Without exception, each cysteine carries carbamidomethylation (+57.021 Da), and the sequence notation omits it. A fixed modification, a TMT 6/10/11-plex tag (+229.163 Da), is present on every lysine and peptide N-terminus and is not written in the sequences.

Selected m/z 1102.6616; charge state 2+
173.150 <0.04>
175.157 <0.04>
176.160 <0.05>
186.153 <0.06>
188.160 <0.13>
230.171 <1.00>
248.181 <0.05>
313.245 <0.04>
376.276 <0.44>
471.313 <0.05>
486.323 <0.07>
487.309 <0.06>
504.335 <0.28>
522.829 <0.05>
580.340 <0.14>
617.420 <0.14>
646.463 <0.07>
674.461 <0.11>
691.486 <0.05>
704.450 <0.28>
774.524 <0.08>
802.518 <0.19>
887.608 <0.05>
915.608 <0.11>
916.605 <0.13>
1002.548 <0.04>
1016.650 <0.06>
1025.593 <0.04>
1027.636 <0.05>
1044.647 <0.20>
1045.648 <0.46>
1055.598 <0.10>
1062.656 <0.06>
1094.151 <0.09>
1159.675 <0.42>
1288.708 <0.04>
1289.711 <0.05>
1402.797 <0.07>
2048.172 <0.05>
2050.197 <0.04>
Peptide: SKQLEDELVSLQK (99%)
Modified residues: only the fixed ones
Chemical formula: C89[13C]12H173N20[15N]3O30
Source protein: Tropomyosin alpha-1 chain (Tpm1, P58771)
Protein's organism: Mus musculus
Measured neutral mass: 2203.309 Da
Peaks accounted for: {"whole tag": 230.17, "y1": 376.28, "y2-H2O": 486.32, "y2-NH3": 487.31, "y2": 504.34, "b6++": 580.34, "y3": 617.42, "a2": 646.46, "b2": 674.46, "y4": 704.45, "a3": 774.52, "b3": 802.52, "a4": 887.61, "b4": 915.61, "y6": 916.61, "a5": 1016.65, "b5": 1044.65, "y7": 1045.65, "precursor-NH3++": 1094.15, "b6": 1159.68, "b7": 1288.71, "y9": 1289.71, "y10": 1402.80}

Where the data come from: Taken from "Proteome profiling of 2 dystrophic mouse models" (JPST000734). The sample was sourced from Mus musculus. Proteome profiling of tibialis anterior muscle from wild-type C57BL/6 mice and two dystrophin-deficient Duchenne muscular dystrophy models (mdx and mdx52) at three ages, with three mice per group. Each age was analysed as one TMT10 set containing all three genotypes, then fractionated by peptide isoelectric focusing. The digest was prepared with trypsin. Precursors were fragmented using HCD; instrument: Q Exactive.